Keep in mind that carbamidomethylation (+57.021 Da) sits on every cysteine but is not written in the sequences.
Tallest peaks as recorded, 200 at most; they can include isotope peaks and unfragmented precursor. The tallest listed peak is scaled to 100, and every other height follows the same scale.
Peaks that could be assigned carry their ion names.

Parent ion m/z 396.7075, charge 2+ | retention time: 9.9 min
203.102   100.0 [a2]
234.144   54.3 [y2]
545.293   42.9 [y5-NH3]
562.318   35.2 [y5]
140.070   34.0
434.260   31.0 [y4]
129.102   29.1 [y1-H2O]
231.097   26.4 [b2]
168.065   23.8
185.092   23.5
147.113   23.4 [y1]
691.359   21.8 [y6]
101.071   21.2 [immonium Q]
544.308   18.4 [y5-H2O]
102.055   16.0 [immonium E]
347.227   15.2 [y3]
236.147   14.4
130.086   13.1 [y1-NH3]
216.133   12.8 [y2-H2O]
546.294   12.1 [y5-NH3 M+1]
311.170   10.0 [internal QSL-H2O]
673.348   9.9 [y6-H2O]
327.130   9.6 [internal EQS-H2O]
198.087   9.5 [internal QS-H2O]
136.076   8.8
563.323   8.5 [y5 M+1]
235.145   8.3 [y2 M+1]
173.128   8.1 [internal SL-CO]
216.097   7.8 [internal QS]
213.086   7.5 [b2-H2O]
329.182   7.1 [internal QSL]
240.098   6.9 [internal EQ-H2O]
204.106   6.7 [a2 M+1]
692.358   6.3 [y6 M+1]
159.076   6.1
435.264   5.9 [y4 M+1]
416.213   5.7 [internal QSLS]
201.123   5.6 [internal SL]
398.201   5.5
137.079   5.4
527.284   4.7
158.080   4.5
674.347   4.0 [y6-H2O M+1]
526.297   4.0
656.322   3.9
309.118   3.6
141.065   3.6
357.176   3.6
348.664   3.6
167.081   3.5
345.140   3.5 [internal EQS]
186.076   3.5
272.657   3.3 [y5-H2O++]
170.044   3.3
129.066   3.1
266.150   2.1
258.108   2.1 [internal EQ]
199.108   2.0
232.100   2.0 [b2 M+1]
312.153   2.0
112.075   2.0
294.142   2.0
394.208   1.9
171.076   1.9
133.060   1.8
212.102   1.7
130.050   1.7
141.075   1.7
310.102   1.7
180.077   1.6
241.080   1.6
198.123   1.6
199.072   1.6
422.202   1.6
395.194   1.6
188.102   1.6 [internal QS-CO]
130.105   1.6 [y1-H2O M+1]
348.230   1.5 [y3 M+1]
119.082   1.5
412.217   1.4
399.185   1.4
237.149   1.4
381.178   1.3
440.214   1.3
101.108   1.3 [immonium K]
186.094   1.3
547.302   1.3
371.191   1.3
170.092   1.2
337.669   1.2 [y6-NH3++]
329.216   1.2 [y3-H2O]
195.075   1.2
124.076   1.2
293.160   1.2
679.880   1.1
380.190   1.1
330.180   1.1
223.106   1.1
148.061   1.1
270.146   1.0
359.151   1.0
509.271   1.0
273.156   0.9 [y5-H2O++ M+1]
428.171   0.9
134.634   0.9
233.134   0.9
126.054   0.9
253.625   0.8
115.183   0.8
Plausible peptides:
* TEQSLSK | 0.99
Elemental formula: C32H57N9O14
Theoretical neutral mass: 791.4025 Da
Intensity explained: 73%
Measured neutral mass: 791.400 Da
Residues whose order the peaks leave open: none

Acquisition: Digest: trypsin. The experiment used Q Exactive as its mass spectrometer.